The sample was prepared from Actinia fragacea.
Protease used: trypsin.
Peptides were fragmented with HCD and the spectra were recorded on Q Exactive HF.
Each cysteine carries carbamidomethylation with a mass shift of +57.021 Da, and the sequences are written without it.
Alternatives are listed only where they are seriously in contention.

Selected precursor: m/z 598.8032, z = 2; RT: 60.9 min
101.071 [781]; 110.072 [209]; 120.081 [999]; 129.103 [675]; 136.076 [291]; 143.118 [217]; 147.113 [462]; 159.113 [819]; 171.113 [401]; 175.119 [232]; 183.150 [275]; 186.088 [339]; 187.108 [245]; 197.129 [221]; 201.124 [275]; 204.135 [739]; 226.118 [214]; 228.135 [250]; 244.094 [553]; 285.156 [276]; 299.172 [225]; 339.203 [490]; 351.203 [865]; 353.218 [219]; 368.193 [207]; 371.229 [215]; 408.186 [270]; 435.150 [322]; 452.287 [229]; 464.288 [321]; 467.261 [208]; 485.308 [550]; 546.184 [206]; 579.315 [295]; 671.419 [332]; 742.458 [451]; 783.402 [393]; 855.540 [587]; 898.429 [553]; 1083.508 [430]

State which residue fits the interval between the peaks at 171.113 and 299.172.
Gap: 128.059 | Match: glutamine (Q) | Residue mass: 128.059

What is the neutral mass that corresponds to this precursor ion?
The calculation (m/z − 1.00728) × 2 returns 1195.592 Da.

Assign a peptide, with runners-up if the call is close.
1. LGQDGFDIFGK | firm

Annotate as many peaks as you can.
y1	147.113
y2	204.135
y3	351.203
y4	464.288
y5	579.315
y7	783.402
y8	898.429
y10	1083.508
b2	171.113
b3	299.172
y1-H2O	129.103
y2-NH3	187.108
a2	143.118
int. DGFD	435.150
Q immonium	101.071
F immonium	120.081

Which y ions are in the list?
y1, y2, y3, y4, y5, y7, y8 and y10.

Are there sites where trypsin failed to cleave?
Zero.

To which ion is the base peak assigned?
mz=120.081; ion=F immonium; description=the immonium ion of phenylalanine